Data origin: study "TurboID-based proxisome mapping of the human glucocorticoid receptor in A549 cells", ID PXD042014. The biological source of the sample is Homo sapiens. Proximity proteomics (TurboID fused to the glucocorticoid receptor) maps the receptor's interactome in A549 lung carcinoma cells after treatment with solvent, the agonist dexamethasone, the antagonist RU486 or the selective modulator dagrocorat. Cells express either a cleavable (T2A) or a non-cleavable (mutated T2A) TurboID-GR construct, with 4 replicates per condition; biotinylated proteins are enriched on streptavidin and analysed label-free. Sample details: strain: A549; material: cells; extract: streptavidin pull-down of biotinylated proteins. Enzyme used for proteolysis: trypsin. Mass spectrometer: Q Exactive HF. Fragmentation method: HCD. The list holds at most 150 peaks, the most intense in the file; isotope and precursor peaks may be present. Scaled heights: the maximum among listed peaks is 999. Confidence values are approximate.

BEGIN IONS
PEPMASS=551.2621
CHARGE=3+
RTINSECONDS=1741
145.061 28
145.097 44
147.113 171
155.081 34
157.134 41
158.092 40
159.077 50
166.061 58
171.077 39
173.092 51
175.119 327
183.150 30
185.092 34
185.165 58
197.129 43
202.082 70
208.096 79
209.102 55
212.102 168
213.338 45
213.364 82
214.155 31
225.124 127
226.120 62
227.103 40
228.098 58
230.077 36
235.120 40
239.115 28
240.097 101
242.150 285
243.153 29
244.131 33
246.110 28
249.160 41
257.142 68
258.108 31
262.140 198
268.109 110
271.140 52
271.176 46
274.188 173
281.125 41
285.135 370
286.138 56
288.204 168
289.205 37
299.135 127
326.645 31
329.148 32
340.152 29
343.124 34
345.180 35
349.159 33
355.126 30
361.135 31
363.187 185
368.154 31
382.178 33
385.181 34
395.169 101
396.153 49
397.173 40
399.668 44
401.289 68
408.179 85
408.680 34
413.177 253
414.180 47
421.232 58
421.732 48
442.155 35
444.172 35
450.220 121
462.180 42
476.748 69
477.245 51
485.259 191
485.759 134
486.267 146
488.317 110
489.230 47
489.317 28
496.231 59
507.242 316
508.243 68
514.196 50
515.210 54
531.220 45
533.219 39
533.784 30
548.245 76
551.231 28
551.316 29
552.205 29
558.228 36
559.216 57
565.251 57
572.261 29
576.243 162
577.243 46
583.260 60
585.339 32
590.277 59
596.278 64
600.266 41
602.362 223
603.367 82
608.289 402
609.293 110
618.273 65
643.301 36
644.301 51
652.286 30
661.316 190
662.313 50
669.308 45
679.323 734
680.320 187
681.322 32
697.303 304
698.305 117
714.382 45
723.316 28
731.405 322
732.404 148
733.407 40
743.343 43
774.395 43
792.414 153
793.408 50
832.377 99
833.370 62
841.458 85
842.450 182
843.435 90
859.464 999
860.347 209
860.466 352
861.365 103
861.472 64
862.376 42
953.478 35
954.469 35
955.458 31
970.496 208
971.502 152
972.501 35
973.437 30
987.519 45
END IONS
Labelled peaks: 147.113 = y1, 262.140 = y2, 363.187 = y3, 450.220 = y4, 507.242 = y5, 608.289 = y6, 679.323 = y7, 792.414 = y8, 285.135 = b2, 496.231 = b4, 583.260 = b5, 697.303 = b6, 349.159 = b6^2+, 244.131 = y2-18, 345.180 = y3-18, 173.092 = y3-18^2+, 489.230 = y5-18, 590.277 = y6-18, 661.316 = y7-18, 774.395 = y8-18, 565.251 = b5-18, 340.152 = b6-18^2+, 257.142 = a2, 669.308 = a6, 228.098 = internal-TGS-18, 246.110 = internal-TGS, 281.125 = internal-PNS-18, 299.135 = internal-PNS, 361.135 = internal-GSTD, 413.177 = internal-PNSN, 576.243 = internal-PNSNY, 286.138 = b2 isotope, 414.180 = internal-PNSN isotope, 508.243 = y5 isotope, 577.243 = internal-PNSNY isotope, 609.293 = y6 isotope, 662.313 = y7-18 isotope, 680.320 = y7 isotope, 681.322 = y7 2nd isotope, 698.305 = b6 isotope
Matches:
  FHPNSNYLATGSTDK (prob. 99%)
Elemental formula: C72H106N20O25
Protein match: TAF5-like RNA polymerase II p300/CBP-associated factor-associated factor 65 kDa subunit 5L (TAF5L, O75529)